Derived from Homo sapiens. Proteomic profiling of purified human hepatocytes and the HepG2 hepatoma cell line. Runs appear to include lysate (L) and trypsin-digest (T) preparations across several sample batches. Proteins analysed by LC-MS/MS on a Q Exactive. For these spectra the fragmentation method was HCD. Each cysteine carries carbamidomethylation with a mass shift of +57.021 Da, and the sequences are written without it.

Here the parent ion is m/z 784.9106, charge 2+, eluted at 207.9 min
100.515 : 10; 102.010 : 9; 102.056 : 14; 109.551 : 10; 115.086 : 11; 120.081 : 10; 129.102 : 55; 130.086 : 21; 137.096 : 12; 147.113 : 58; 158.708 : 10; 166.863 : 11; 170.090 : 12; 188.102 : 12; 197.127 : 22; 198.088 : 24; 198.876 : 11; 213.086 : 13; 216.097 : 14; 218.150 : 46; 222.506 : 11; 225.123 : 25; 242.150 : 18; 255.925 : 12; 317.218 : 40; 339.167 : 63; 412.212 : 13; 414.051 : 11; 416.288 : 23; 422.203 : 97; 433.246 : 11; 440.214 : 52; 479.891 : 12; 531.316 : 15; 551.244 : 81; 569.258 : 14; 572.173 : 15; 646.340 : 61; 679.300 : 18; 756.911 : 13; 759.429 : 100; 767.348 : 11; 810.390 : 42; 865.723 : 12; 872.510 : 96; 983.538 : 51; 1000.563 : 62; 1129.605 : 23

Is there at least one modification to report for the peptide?
Yes, it has cyclisation to pyroglutamate on the N-terminus.

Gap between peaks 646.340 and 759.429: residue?
For a gap of 113.089, the match is leucine or isoleucine (L/I), with residue mass 113.084.

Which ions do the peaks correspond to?
759.43 y(7), 422.20 b(4)-H2O, 872.51 y(8), 551.24 b(5)-H2O, 339.17 b(3), 1000.56 y(9), 646.34 y(6), 147.11 y(1), 129.10 y(1)-H2O, 440.21 b(4), 983.54 y(9)-NH3, 218.15 y(2), 810.39 b(7), 317.22 y(3), 225.12 b(2), 198.09 NT-H2O internal, 1129.61 y(10), 416.29 y(4), 197.13 a(2), 130.09 y(1)-NH3, 679.30 b(6)-H2O, 242.15 QL internal, 531.32 y(5), 216.10 NT internal, 102.06 imm(E), 569.26 b(5), 188.10 NT-CO internal

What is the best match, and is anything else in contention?
(pyro)-QLNTEQLLDDVVAK
Confidence in the match: 0.99

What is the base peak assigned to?
m/z 759.429 is assigned as y(7), that is, the last 7 residues (LDDVVAK), charge 1+.

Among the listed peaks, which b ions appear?
b2, b3, b4, b5 and b7.

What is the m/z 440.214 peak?
m/z 440.214 = b(4); the first 4 residues (QLNT), charge 1+.